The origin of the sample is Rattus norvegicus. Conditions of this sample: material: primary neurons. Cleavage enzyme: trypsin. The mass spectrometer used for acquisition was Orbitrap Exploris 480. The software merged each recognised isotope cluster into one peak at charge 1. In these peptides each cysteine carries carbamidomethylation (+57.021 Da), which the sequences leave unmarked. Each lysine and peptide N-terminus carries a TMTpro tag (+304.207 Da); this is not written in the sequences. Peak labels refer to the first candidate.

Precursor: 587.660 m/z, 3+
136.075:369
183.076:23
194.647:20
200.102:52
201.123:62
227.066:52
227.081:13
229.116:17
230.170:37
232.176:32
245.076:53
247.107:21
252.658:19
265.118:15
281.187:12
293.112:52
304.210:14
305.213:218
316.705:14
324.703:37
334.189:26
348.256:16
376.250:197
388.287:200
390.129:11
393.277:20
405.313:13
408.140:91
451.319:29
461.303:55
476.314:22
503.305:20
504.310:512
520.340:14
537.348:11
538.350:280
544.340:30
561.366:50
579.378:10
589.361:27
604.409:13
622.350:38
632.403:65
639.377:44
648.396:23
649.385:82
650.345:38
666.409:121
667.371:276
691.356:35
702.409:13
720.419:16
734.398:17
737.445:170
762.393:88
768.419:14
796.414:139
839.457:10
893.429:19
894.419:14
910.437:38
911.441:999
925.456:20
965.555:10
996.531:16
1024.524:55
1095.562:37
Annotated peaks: y2+ 538.350; y3+ 666.409; y4+ 737.445; y6+ 965.555; b1+ 376.250; b2+ 504.310; b3+ 667.371; b4+ 796.414; b5+ 911.441; b6+ 1024.524; b7+ 1095.562; y2-H2O+ 520.340; y3-H2O+ 648.396; y3-NH3+ 649.385; y3-H2O++ 324.703; y4-NH3+ 720.419; b3-NH3+ 650.345; b5-H2O+ 893.429; b5-NH3+ 894.419; a1+ 348.256; a2+ 476.314; a3+ 639.377; a4+ 768.419; a6+ 996.531; int(AQ) 200.102; int(DI-CO) 201.123; int(ED-H2O) 227.066; int(DI) 229.116; int(ED) 245.076; int(YE-CO) 265.118; int(YE) 293.112; int(YED-H2O) 390.129; int(YED) 408.140; int(QK) 561.366; int(AQK) 632.403; Imm-Y 136.075; intact tag 305.213
Proposed peptide: AQYEDIAQKS - firm
PTMs: only the fixed ones | Theoretical neutral mass: 1759.9602 Da | Bonds covered: 8 of 9 | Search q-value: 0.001 | Protein: Keratin, type II cytoskeletal 1 (KRT1, P04264) | Location: 356-365 | Neutral mass: 1759.958 Da